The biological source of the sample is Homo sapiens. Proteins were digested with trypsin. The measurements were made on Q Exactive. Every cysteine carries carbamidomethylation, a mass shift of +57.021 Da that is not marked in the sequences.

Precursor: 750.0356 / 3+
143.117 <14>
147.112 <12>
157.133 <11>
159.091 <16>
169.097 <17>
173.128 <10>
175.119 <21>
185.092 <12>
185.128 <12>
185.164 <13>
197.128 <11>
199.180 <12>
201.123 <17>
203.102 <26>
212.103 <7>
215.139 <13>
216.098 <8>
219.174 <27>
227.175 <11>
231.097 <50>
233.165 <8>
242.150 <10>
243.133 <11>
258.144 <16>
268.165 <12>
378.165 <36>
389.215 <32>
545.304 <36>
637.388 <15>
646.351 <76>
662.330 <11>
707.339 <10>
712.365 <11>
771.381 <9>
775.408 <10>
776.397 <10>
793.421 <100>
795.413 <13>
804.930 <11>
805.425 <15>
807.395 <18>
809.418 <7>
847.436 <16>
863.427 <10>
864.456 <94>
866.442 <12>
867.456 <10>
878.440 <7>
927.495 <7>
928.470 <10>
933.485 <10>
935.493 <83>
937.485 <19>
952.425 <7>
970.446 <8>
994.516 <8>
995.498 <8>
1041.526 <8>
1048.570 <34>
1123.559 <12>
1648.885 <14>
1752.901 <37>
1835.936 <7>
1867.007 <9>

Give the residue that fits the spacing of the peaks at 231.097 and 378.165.
It works out to 147.068, which fits phenylalanine (F) (residue mass 147.068).

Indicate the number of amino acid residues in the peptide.
The peptide has 19 residues.

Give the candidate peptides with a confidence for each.
  TEFLSFMNTELAAFTK[+27.9949]NQK - probable, 90%

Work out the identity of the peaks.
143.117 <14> [n/a]
147.112 <12> [y1+]
157.133 <11> [LA-CO internal]
159.091 <16> [n/a]
169.097 <17> [n/a]
173.128 <10> [LS-CO internal]
175.119 <21> [n/a]
185.092 <12> [n/a]
185.128 <12> [LA internal]
185.164 <13> [n/a]
197.128 <11> [n/a]
199.180 <12> [n/a]
201.123 <17> [LS internal]
203.102 <26> [a2+]
212.103 <7> [n/a]
215.139 <13> [EL-CO internal]
216.098 <8> [NT internal]
219.174 <27> [n/a]
227.175 <11> [n/a]
231.097 <50> [b2+]
233.165 <8> [n/a]
242.150 <10> [n/a]
243.133 <11> [EL internal]
258.144 <16> [y2-NH3+]
268.165 <12> [n/a]
378.165 <36> [b3+]
389.215 <32> [y3+]
545.304 <36> [y4+]
637.388 <15> [n/a]
646.351 <76> [y5+]
662.330 <11> [n/a]
707.339 <10> [b6-H2O+]
712.365 <11> [n/a]
771.381 <9> [n/a]
775.408 <10> [y6-H2O+]
776.397 <10> [y6-NH3+]
793.421 <100> [y6+]
795.413 <13> [n/a]
804.930 <11> [n/a]
805.425 <15> [n/a]
807.395 <18> [n/a]
809.418 <7> [n/a]
847.436 <16> [y7-NH3+]
863.427 <10> [n/a]
864.456 <94> [y7+]
866.442 <12> [n/a]
867.456 <10> [n/a]
878.440 <7> [n/a]
927.495 <7> [n/a]
928.470 <10> [n/a]
933.485 <10> [n/a]
935.493 <83> [y8+]
937.485 <19> [n/a]
952.425 <7> [b8-H2O+]
970.446 <8> [n/a]
994.516 <8> [n/a]
995.498 <8> [n/a]
1041.526 <8> [n/a]
1048.570 <34> [y9+]
1123.559 <12> [n/a]
1648.885 <14> [n/a]
1752.901 <37> [n/a]
1835.936 <7> [n/a]
1867.007 <9> [n/a]

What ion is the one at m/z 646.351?
The ion y5+ accounts for m/z 646.351: the last 5 residues (TKNQK), charge 1+.

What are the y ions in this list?
y1, y3, y4, y5, y6, y7, y8 and y9.

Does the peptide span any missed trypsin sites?
No site was missed.